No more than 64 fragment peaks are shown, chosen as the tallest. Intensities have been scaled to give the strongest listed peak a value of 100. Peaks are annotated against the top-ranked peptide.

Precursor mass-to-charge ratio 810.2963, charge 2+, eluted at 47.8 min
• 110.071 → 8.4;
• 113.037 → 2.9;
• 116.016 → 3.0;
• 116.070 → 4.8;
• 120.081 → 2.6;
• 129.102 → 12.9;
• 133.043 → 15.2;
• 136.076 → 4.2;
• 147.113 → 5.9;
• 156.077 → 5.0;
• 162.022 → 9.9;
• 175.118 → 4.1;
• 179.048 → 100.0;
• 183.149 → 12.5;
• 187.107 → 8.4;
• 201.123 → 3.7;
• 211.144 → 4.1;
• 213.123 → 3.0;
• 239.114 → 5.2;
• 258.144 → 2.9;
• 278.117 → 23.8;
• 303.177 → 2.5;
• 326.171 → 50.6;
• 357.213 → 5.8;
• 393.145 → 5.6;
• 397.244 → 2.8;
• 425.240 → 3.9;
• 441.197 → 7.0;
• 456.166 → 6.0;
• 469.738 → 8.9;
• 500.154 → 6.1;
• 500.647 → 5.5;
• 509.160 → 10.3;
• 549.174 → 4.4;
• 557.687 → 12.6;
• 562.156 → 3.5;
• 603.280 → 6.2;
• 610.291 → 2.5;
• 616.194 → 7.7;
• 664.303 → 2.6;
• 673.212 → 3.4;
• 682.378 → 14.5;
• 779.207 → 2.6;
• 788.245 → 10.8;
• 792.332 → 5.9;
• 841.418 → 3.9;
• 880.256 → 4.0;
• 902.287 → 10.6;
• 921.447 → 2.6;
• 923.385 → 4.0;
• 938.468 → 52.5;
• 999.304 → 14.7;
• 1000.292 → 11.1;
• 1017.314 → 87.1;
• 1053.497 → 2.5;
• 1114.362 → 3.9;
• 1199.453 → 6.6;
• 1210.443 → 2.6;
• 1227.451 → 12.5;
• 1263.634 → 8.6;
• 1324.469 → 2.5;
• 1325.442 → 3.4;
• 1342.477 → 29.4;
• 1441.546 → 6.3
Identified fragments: y_1 (179.05) | y_2 (278.12) | y_3 (393.15) | y_5 (603.28) | y_11 (1324.47) | b_2 (239.11) | b_4 (456.17) | b_5 (616.19) | b_6 (673.21) | b_7 (788.25) | b_8 (902.29) | b_9 (1017.31) | b_9²⁺ (509.16) | b_10 (1114.36) | b_10²⁺ (557.69) | b_11 (1227.45) | b_12 (1342.48) | b_13 (1441.55) | b_9-H2O (999.30) | b_9-NH3 (1000.29) | b_9-H2O²⁺ (500.15) | b_9-NH3²⁺ (500.65) | b_10-NH3²⁺ (549.17) | b_12-NH3 (1325.44) | a_11 (1199.45) | PI-CO internal (183.15) | PI internal (211.14) | DPI internal (326.17) | PIDV internal (425.24) | DPID internal (441.20) | Imm-H (110.07) | Imm-C(cam) (133.04)
Potential peptides:
- HTGC[Carbamidomethyl]C[Carbamidomethyl]GDNDPIDVC[Carbamidomethyl] (99%)
Modifications: carbamidomethylation on C4, carbamidomethylation on C5 and carbamidomethylation on C14
Monoisotopic mass: 1618.5810 Da
Mass error: -1.8 ppm
Bond coverage: 12 of 13
From protein: Inorganic pyrophosphatase (PPA1, P37980)
Location: 110-123
Stretches of unproven order: H1-T2

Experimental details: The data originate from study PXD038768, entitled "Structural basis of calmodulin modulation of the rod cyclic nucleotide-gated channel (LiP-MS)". Biological source: Bos taurus. The sample: material: rod outer segment membranes. Digested with trypsin. MS instrument: Orbitrap Exploris 480 | fragmentation: HCD.